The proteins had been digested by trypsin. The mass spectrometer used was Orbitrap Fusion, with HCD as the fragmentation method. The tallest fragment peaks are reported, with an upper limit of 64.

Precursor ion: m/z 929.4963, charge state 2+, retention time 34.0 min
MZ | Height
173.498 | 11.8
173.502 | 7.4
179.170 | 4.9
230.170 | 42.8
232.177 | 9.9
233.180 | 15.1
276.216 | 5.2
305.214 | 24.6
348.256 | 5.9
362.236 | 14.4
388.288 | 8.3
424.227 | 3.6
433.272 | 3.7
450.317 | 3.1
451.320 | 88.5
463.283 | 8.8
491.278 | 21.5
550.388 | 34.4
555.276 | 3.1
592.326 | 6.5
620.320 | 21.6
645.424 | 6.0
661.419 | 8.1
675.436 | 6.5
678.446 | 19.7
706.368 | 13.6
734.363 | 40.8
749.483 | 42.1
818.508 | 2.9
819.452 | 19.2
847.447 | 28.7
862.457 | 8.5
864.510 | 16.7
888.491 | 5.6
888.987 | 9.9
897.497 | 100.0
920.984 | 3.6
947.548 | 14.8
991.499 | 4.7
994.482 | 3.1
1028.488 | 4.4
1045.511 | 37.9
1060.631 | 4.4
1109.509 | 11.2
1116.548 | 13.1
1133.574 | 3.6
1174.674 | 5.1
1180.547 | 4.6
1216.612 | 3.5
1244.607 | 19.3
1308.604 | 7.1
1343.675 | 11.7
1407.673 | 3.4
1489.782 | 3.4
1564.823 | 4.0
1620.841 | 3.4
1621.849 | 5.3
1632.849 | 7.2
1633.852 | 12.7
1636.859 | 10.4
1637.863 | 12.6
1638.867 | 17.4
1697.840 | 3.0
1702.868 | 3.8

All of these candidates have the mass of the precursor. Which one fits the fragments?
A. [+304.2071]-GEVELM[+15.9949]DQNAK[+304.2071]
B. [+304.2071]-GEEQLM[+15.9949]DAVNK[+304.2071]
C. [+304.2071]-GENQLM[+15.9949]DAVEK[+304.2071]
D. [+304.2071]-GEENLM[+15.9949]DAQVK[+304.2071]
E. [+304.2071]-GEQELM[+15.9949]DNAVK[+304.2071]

Chosen: D ([+304.2071]-GEENLM[+15.9949]DAQVK[+304.2071]). Ion types: b and y; matched: 4 for A, 5 for B, 4 for C, 15 for D and 7 for E.

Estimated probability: 99%
Peak annotations: 305.214 whole tag | 362.236 b1 | 451.320 y1 | 463.283 a2 | 491.278 b2 | 550.388 y2 | 592.326 a3 | 620.320 b3 | 661.419 y3-NH3 | 678.446 y3 | 706.368 a4 | 734.363 b4 | 749.483 y4 | 819.452 a5 | 847.447 b5 | 864.510 y5 | 897.497 precursor-CH4SO^2 | 920.984 precursor-NH3^2 | 947.548 y6-CH4SO | 994.482 b6 | 1045.511 b7-CH4SO | 1060.631 y7-CH4SO | 1109.509 b7 | 1116.548 b8-CH4SO | 1174.674 y8-CH4SO | 1180.547 b8 | 1244.607 b9-CH4SO | 1308.604 b9 | 1343.675 b10-CH4SO | 1407.673 b10